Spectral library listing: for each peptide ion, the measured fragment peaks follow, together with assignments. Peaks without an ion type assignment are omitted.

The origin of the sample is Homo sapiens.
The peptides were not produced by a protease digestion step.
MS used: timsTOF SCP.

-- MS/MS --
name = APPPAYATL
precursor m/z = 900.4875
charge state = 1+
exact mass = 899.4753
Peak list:
332.160;1 internal PAY
406.248;2 a5
429.215;6 internal PPAY
434.244;9 b5
435.242;3 b5 13C
500.258;8 internal PPAYA
501.253;5 internal PPAYA 13C
504.250;4 internal PAYAT
538.285;1 y5
569.309;6 a6
597.308;23 b6
601.300;5 internal PPAYAT
635.331;3 y6
668.340;12 b7
714.391;4 y7-H2O
732.393;100 y7
751.376;2 b8-H2O
769.391;15 b8
829.447;35 y8
882.473;8 prec-H2O
Certainty: 99%

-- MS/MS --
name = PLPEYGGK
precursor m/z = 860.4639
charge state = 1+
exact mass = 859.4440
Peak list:
227.103;2 internal PE
261.161;2 y3
372.161;1 internal PEY-H2O
390.167;8 internal PEY
424.220;7 y4
447.189;2 internal PEYG
503.250;6 internal LPEY
553.256;6 y5
572.311;6 a5
573.307;3 a5 13C
600.305;6 b5
629.334;2 a6
632.301;5 y6-H2O
650.316;100 y6
657.328;4 b6
714.342;1 b7
763.398;9 y7
842.434;13 prec-H2O
Certainty: 99%